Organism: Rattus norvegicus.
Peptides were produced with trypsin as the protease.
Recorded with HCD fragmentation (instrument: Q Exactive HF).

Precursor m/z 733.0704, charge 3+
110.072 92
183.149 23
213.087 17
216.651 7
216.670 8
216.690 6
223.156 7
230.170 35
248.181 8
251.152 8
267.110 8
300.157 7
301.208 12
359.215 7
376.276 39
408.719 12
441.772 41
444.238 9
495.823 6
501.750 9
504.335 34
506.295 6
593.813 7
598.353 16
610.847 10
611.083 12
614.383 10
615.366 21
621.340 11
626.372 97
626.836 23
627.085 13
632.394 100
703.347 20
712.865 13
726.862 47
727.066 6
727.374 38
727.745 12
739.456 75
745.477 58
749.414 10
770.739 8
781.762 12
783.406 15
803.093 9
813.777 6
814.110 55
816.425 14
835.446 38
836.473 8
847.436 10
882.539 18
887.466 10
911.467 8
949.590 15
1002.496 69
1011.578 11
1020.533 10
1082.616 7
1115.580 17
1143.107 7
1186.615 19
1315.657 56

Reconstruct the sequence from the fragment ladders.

The neutral mass calculated from the precursor m/z 733.0704 and charge 3+ is 2196.189 Da.

Here is the y series, read from the C-terminus and starting from water plus a proton (19.018):
y1 376.276: +357.258 = K(+229.16)
y2 504.335: +128.059 = Q
y3 632.394: +128.059 = Q
y4 745.477: +113.083 = L/I
y5 882.539: +137.062 = H
y6 1011.578: +129.039 = E
y7 1082.616: +71.038 = A
MH+ minus the last y ion: 1114.58 = unidentified residues

b series read N-terminus first; origin at a proton (1.007):
b1 359.215: +358.208 = E with the terminal +229.16
b(n) 703.347: +344.132 = unidentified residues
b(n) 816.425: +113.078 = L/I
b(n) 887.466: +71.041 = A
b(n) 1002.496: +115.030 = D
b(n) 1115.580: +113.084 = L/I
b(n) 1186.615: +71.035 = A
b(n) 1315.657: +129.042 = E

What the steps support is [+229.1629]-E[344.132 Da]LADLAEHLQQK[+229.1629]; they leave the rest open. L is written for L/I.

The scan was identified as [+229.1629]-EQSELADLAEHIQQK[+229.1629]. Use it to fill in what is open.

The gap of 344.132 is QSE, calculated 344.133.
The whole peptide comes to 2196.179 Da, against 2196.189 measured.

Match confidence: very strong, 99%
Explained peaks:
mz,ion
632.394,y3
110.072,immonium H
1002.496,b7
745.477,y4
1315.657,b10
726.862,b11++
441.772,y5++
376.276,y1
230.170,cleaved tag
504.335,y2
615.366,y3-NH3
703.347,b4
1186.615,b9
882.539,y5
1115.580,b8
598.353,y8++
783.406,b12++
816.425,b5
1011.578,y6
887.466,b6
847.436,b13++
614.383,y3-H2O
267.110,int EH
251.152,int HI
911.467,b14++
300.157,int LAD
223.156,int HI-CO
359.215,b1
1082.616,y7
727.066,precursor-H2O+++
506.295,y6++